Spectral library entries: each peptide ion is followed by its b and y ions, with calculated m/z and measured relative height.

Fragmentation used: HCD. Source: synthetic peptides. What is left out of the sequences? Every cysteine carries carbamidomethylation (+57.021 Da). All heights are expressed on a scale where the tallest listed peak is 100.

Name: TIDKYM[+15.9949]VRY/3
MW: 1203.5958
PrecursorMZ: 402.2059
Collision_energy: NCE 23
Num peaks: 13
182.081 1 y1
215.139 5 b2
330.166 1 b3
338.182 1 y2
374.178 1 y5^2+
437.251 2 y3
438.226 7 y6^2+
495.739 100 y7^2+
552.281 25 y8^2+
584.286 3 y4
747.349 11 y5
875.444 1 y6
990.471 1 y7

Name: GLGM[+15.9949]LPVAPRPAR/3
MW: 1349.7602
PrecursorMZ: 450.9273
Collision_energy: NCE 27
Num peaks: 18
171.113 11 b2
175.119 3 y1
228.134 6 b3
298.685 1 y5^2+
334.204 2 y6^2+
343.209 1 y3
375.170 3 b4
383.738 1 y7^2+
432.264 73 y8^2+
488.254 1 b5
488.806 42 y9^2+
553.313 1 b11^2+
562.324 13 y10^2+
585.307 1 b6
590.835 100 y11^2+
596.363 1 y5
667.400 1 y6
863.521 1 y8

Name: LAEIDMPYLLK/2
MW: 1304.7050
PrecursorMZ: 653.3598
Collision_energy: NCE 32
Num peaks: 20
147.113 11 y1
185.128 100 b2
260.197 13 y2
314.171 67 b3
317.202 2 y5^2+
373.281 13 y3
382.722 1 y6^2+
427.255 3 b4
496.778 1 y8^2+
536.344 5 y4
542.282 3 b5
633.397 87 y5
673.323 1 b6
764.438 43 y6
879.464 83 y7
933.439 2 b8
992.549 44 y8
1046.523 1 b9
1121.591 43 y9
1192.628 22 y10

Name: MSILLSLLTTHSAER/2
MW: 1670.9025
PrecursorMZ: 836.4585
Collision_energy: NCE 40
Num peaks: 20
175.119 43 y1
219.080 50 b2
304.162 9 y2
332.164 59 b3
375.199 7 y3
445.248 15 b4
457.738 2 y8^2+
462.231 17 y4
557.796 4 y10^2+
558.332 2 b5
599.290 21 y5
700.337 23 y6
801.385 53 y7
914.469 57 y8
1027.553 36 y9
1114.585 100 y10
1227.669 54 y11
1340.753 22 y12
1453.837 2 y13
1540.869 2 y14